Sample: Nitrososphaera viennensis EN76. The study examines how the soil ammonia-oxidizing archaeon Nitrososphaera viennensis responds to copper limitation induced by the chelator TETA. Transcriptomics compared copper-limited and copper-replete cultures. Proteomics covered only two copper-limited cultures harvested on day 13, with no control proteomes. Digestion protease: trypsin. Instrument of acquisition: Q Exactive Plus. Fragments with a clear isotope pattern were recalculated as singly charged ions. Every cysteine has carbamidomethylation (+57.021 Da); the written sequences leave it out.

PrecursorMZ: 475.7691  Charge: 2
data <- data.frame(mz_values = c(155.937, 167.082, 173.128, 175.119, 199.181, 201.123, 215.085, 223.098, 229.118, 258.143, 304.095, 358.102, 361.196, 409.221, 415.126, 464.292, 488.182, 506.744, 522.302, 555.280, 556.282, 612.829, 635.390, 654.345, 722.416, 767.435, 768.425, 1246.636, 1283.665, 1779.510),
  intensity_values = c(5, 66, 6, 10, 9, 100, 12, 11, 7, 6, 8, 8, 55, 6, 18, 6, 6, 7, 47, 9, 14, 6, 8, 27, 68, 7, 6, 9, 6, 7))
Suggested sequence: DLSILAYR (confident, 99%)
Modified residues: none
Molecular formula: C43H71N11O13
Monoisotopic mass: 949.5233 Da
Explained intensity: 44%
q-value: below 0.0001
Protein match: tRNA (guanine(26)-N(2))-dimethyltransferase (trm, A0A060HHD9)
Position in protein: 84-91
Species: Nitrososphaera viennensis
Precursor neutral mass: 949.524 Da
Peak labels:
175.119  y(1)
201.123  a(2)
229.118  b(2)
409.221  y(3)
522.302  y(4)
635.390  y(5)
722.416  y(6)